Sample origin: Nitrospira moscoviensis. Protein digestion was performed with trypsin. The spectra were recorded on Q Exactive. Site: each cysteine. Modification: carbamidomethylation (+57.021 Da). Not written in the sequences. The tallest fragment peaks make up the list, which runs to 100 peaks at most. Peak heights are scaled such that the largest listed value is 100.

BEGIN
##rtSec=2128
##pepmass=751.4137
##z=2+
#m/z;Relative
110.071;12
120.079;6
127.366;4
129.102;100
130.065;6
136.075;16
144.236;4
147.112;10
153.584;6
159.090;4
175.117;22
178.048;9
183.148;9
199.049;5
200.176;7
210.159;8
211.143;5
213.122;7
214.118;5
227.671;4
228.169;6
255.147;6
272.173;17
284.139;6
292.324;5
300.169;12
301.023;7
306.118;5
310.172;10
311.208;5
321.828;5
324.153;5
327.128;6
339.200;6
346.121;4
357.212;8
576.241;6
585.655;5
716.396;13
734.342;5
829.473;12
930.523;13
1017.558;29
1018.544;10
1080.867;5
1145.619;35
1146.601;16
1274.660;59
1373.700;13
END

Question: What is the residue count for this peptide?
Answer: Length: 14 residues.

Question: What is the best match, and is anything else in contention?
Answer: KVEGASTITQQLAR
Posterior probability: 0.99

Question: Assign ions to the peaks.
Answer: 175.12: y1, 716.40: y6, 829.47: y7, 930.52: y8, 1017.56: y9, 1145.62: y11, 1274.66: y12, 228.17: b2, 357.21: b3, 210.16: b2-H2O, 211.14: b2-NH3, 339.20: b3-H2O, 200.18: a2

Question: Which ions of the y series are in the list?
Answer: y1, y6, y7, y8, y9, y11 and y12.

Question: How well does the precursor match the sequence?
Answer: We calculate m/z 751.4203, so the error is -8.8 ppm.

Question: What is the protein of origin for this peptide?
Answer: Penicillin-binding protein 1A (mrcA, A0A0K2GID9), residues 132 to 145.